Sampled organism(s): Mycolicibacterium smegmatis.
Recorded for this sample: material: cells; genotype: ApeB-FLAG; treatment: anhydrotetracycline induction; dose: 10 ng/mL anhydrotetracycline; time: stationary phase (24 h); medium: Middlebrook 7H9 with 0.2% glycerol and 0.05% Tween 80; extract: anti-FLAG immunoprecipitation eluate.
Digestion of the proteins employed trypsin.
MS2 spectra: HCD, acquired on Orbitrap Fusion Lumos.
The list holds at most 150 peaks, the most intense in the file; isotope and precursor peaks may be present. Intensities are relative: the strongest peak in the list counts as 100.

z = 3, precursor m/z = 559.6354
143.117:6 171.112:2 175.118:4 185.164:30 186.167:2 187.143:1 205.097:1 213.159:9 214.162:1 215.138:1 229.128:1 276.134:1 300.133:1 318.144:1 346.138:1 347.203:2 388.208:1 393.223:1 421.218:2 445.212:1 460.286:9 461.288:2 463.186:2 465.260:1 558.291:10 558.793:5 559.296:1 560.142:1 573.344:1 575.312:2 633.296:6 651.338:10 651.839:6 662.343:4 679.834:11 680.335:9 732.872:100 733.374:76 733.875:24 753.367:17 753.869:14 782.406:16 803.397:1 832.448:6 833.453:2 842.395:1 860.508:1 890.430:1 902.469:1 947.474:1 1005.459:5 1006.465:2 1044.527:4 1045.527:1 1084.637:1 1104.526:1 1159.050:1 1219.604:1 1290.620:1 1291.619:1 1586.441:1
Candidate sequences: {"LVYTRPDGLSDLTAR": 0.99}
Modifications: none | Calculated mass: 1675.8893 Da | Mass error: -3.0 ppm | Bonds covered: 12 of 14 | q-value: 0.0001 | Protein match: FtsK domain-containing protein (MSMEI_0062, I7G2E5) | Residues: 290-304 | Precursor neutral mass: 1675.884 Da | Stretches of unproven order: T4-R5, T13-A14
Fragment ions: 143.117 is GL-CO internal, 171.112 is GL internal, 175.118 is y1, 185.164 is a2, 186.167 is a2 isotope, 187.143 is LT-CO internal, 213.159 is b2, 214.162 is b2 isotope, 215.138 is LT internal, 229.128 is y2-NH3, 347.203 is y3, 421.218 is YTR internal, 460.286 is y4, 461.288 is y4 isotope, 575.312 is y5, 651.338 is y12 2+, 651.839 is y12 2+ isotope, 662.343 is y6, 732.872 is y13 2+, 733.374 is y13 2+ isotope, 733.875 is y13 2+ 2nd isotope, 782.406 is y14 2+, 832.448 is y8, 833.453 is y8 isotope, 902.469 is b8, 947.474 is y9, 1044.527 is y10, 1045.527 is y10 isotope